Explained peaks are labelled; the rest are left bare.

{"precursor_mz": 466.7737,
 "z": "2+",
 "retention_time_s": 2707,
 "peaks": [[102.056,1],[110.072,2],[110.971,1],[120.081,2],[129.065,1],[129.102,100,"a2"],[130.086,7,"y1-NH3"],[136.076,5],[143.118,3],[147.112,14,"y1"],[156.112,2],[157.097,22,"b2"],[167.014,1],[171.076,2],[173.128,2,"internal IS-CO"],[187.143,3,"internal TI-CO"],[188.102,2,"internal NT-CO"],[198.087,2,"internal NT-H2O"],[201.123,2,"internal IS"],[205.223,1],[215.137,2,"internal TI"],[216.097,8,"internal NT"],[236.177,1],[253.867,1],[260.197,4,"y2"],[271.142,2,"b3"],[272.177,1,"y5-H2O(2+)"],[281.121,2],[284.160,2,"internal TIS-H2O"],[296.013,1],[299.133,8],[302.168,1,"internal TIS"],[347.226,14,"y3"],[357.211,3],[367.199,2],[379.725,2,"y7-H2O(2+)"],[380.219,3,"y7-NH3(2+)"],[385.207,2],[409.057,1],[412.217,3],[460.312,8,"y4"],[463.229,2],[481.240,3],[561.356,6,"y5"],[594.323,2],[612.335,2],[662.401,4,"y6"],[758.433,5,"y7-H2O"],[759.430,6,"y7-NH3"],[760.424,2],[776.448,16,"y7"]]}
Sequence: GVNTTISLK
Conf.: 99%
Other candidates: none found
Modifications: none; Formula: C40H73N11O14; Theoretical neutral mass: 931.5338 Da; Precursor mass error: -1.1 ppm; Explained intensity: 81%; Precursor neutral mass: 931.533 Da

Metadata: Digestion of the proteins employed trypsin. The measurements used Q Exactive as the mass spectrometer and HCD for fragmentation.